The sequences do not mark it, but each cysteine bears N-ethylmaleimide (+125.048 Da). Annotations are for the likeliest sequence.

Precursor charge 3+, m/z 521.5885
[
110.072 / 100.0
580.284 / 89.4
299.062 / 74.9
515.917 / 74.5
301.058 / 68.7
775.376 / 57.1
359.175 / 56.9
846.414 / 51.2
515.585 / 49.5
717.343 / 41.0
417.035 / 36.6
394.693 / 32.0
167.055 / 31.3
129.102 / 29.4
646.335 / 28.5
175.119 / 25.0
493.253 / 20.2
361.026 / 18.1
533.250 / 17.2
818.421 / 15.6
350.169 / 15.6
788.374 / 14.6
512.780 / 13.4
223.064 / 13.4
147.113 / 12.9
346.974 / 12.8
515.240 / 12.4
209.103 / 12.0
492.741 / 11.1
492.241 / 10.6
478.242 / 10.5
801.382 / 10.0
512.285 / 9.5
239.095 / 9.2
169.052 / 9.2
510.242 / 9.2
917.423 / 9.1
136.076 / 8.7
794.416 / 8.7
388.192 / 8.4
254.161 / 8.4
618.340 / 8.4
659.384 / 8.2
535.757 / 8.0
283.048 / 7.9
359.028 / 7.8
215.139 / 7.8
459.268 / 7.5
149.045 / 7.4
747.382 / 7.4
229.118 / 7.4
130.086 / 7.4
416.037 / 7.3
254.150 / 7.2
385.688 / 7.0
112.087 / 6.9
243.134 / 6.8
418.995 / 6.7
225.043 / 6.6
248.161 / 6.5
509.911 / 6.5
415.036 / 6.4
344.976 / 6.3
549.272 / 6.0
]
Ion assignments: y1 at 175.119 | y4 at 493.253 | y5 at 580.284 | y6 at 717.343 | y6(2+) at 359.175 | y7 at 788.374 | y7(2+) at 394.693 | y8 at 917.423 | b5 at 533.250 | b6 at 646.335 | b7 at 775.376 | b7(2+) at 388.192 | b8 at 846.414 | b9(2+) at 492.241 | b10(2+) at 535.757 | y6-H2O(2+) at 350.169 | y7-H2O(2+) at 385.688 | b5-H2O at 515.240 | a6 at 618.340 | a7 at 747.382 | a8 at 818.421 | parent-H2O(3+) at 515.585 | parent-NH3(3+) at 515.917 | internal AH at 209.103 | internal LE-CO at 215.139 | internal LE at 243.134 | imm. H at 110.072 | imm. R-NH3 at 112.087 | b9(2+) 13C at 492.741
ID: RMTGSLEAHSNGFR
Assignment confidence: almost certain, 99%
Competing matches: -
Mods: none | Formula: C64H103N23O21S | Calculated monoisotopic mass: 1561.7420 Da | Bond coverage: 7 of 13 | Protein's organism: Drosophila melanogaster

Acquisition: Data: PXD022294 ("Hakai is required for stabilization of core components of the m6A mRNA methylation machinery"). Derived from Drosophila melanogaster. Recorded for this sample: strain: S2R+; material: cells; genotype: control knockdown (lacZ dsRNA). Peptides were produced with trypsin as the protease. Measured on Q Exactive Plus (HCD).